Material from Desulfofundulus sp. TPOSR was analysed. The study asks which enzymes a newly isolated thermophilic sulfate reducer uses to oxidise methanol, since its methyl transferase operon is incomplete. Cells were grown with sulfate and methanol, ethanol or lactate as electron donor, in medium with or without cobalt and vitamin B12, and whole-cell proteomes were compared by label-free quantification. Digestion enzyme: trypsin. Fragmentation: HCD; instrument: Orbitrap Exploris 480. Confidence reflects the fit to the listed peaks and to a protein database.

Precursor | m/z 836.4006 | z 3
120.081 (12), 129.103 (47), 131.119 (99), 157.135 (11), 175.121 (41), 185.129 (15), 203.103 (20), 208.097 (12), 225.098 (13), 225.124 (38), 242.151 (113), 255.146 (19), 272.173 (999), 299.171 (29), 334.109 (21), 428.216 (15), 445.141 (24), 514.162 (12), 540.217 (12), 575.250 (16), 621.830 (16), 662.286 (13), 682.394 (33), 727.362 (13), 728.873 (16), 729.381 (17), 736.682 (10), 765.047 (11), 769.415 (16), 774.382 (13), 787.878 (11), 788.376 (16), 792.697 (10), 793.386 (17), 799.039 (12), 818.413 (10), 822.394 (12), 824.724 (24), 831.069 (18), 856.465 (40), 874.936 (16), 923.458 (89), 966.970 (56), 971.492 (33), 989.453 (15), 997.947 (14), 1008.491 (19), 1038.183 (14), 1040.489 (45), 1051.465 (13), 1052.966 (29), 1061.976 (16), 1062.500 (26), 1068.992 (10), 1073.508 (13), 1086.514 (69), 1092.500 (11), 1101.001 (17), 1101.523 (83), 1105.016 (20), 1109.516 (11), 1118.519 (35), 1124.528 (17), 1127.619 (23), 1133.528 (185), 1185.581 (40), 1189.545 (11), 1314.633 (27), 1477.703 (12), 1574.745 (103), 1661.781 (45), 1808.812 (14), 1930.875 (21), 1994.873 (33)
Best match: LQGEM(ox)SPYEVDDSSPSIIRDPR, almost certain, 99%
Chemical formula: C105H167N29O40S
Backbone bonds with an ion: 12 of 21
Protein match: NAD(P)-dependent iron-only hydrogenase catalytic subunit (SAMN02745219_01250, A0A1M6EME0)
Residues: 125-146
Observed mass: 2506.180 Da
Order taken from the database: L1-Q2, V10-D11, S13-D20
Assignments:
mz,ion
175.121,y1
225.124,b2-NH3
242.151,b2
255.146,y2-NH3
272.173,y2
299.171,b3
334.109,internal-GEM(ox)
428.216,b4
575.250,b5
621.830,y11 2+
662.286,b6
682.394,internal-PSIIRD
728.873,y13 2+
729.381,y13 2+ 13C
793.386,y14 2+
874.936,y15 2+
923.458,y16 2+
966.970,y17 2+
1008.491,y18-CH4SO 2+
1040.489,y18 2+
1051.465,b9
1086.514,b10-CH4SO
1101.523,y20-CH4SO 2+
1105.016,y19 2+
1109.516,b20-H2O 2+
1118.519,b20 2+
1124.528,y20-H2O 2+
1127.619,y10
1133.528,y20 2+